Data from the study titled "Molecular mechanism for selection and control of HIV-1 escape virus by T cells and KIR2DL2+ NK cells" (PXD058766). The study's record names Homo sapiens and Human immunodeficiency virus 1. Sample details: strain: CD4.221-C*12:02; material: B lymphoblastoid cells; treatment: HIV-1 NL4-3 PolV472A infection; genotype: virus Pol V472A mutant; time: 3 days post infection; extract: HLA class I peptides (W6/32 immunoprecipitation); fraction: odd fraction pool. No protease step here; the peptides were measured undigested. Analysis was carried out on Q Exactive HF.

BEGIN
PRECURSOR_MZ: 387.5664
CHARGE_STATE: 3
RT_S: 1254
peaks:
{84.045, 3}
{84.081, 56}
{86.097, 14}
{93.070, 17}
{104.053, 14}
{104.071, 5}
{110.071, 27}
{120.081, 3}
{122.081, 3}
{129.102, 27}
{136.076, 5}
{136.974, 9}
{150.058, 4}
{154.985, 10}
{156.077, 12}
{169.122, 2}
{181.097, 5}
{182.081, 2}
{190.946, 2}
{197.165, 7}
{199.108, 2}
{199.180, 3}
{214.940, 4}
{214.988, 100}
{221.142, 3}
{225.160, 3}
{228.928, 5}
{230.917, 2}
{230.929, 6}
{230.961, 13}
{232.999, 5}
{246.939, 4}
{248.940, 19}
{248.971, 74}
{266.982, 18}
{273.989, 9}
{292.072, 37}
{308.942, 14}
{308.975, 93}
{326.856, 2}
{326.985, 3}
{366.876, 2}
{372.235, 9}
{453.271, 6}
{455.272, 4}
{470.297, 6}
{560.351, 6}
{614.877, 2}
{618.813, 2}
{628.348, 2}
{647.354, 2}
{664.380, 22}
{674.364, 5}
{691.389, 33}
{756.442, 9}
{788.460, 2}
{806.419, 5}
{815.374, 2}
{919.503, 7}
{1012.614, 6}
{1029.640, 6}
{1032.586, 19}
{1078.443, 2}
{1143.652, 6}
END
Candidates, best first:
#1 KIIDKRKEM [highly likely]
Formula: C50H93N15O14S; Calculated mass: 1159.6747 Da; Precursor mass error: +2.3 ppm; Explained intensity: 21%; Bond coverage: 5 of 8; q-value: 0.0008; Organism: Homo sapiens; Precursor neutral mass: 1159.677 Da; Order not shown by the fragments: K5-E8
Fragment matches: imm. E-18 (84.045) | imm. K-17 (84.081) | imm. L/I (86.097) | imm. M (104.053) | y1 (150.058) | b2-17 (225.160) | b4-17 (453.271) | b4 (470.297) | y5-17 (674.364) | y5 (691.389) | y6 (806.419) | y7 (919.503) | y8 (1032.586)